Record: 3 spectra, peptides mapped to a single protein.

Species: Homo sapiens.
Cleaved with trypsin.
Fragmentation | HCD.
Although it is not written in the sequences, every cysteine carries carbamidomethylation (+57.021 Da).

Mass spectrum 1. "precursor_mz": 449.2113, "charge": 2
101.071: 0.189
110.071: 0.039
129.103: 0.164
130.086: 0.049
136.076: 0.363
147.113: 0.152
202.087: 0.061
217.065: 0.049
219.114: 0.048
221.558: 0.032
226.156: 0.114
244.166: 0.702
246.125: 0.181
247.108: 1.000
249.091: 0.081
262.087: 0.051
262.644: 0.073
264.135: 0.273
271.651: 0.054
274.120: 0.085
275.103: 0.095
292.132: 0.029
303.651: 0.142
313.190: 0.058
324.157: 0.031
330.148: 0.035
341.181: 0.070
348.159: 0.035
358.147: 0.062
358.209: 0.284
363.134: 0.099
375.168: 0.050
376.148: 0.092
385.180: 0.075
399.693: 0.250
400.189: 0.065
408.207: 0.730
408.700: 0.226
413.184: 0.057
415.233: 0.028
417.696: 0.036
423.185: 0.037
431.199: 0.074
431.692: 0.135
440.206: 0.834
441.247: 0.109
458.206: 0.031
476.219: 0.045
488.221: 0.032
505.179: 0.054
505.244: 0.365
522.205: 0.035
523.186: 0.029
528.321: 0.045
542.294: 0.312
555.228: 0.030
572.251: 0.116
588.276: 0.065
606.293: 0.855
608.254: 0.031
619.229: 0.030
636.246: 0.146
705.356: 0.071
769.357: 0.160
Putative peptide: QYTM(+15.99)NPK
How sure: 0.99
Assigned peaks: y5 = 606.293, precursor-H2O^2+ = 440.206, y2 = 244.166, y4 = 505.244, Y immonium = 136.076, y5-CH4SO = 542.294, y3 = 358.209, a2 = 264.135, a1 = 101.071, y1-H2O = 129.103, y6 = 769.357, y1 = 147.113, b5-H2O = 636.246, y5^2+ = 303.651, y2-H2O = 226.156, y4-CH4SO = 441.247, int TM(+15.99)N = 363.134, b2-NH3 = 275.103, b3-NH3 = 376.148, b2-H2O = 274.120, int TM(+15.99) = 249.091, y6^2+ = 385.180, y6-CH4SO = 705.356, y3-NH3 = 341.181, y5-H2O = 588.276, y5-CH4SO^2+ = 271.651, int M(+15.99)N = 262.087, b3-H2O = 375.168, y1-NH3 = 130.086, b4-H2O = 522.205, y4-NH3 = 488.221, b4-NH3 = 523.186, b2 = 292.132

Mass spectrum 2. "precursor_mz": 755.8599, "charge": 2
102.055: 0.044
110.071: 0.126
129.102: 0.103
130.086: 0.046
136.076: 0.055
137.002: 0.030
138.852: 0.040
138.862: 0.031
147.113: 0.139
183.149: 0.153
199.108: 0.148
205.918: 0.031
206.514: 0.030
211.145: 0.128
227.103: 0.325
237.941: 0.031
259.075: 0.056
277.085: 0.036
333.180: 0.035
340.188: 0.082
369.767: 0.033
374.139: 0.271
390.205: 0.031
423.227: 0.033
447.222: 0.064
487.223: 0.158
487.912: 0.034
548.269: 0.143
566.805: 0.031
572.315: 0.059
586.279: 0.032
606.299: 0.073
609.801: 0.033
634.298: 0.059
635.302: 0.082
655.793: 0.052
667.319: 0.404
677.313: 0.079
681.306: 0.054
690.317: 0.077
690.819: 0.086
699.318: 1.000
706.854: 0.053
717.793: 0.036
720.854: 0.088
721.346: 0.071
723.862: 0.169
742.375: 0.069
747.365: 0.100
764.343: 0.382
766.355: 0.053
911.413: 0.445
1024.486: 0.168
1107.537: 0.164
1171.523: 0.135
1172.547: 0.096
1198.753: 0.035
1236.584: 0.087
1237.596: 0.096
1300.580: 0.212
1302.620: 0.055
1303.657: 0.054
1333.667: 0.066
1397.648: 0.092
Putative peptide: IPEM(+15.99)LFSETGGGEK
How sure: 0.99
Assigned peaks: y13^2+ = 699.318, y9 = 911.413, y13-CH4SO^2+ = 667.319, y8 = 764.343, int PE = 227.103, int PEM(+15.99) = 374.139, y12 = 1300.580, precursor-CH4SO^2+ = 723.862, y10 = 1024.486, y11-CH4SO = 1107.537, b4 = 487.223, a2 = 183.149, int PE-CO = 199.108, y6 = 548.269, y1 = 147.113, y11 = 1171.523, b2 = 211.145, y1-H2O = 129.102, y12-CH4SO isotope = 1237.596, y13 = 1397.648, y12-CH4SO = 1236.584, y13-H2O^2+ isotope = 690.819, b3 = 340.188, y7 = 677.313, y13-H2O^2+ = 690.317, y5 = 447.222, int EM(+15.99)-H2O = 259.075, y1-NH3 = 130.086, E immonium = 102.055, int EM(+15.99) = 277.085, y3 = 333.180, b4-CH4SO = 423.227, y11^2+ = 586.279, y4 = 390.205

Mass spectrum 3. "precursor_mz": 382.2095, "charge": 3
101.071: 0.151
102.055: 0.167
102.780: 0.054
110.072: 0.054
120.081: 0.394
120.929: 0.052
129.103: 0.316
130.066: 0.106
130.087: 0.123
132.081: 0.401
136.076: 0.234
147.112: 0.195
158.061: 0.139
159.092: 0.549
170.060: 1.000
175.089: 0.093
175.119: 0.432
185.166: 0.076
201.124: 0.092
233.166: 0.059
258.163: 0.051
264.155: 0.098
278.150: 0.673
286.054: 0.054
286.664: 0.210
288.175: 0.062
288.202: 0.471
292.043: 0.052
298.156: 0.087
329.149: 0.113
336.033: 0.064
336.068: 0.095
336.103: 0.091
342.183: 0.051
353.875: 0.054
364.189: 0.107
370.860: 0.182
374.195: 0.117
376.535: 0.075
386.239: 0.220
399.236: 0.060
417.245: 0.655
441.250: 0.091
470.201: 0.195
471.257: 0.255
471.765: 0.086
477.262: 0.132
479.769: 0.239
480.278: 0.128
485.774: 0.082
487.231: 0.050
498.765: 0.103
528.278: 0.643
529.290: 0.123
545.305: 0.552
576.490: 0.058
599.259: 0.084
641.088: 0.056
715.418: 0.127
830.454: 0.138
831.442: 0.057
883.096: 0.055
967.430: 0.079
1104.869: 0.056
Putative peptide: WKDGLQELR
How sure: 0.99
Assigned peaks: y3 = 417.245, y4-NH3 = 528.278, y4 = 545.305, W immonium = 159.092, y2 = 288.202, y1 = 175.119, y8-NH3^2+ = 471.257, y8^2+ = 479.769, b4-NH3 = 470.201, E immonium = 102.055, Q immonium = 101.071, y6 = 715.418, b2-NH3 = 298.156, precursor-NH3^3+ = 376.535, y3-H2O = 399.236, b4 = 487.231

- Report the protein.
  Cytoplasmic dynein 2 heavy chain 1 (DYNC2H1, Q8NCM8).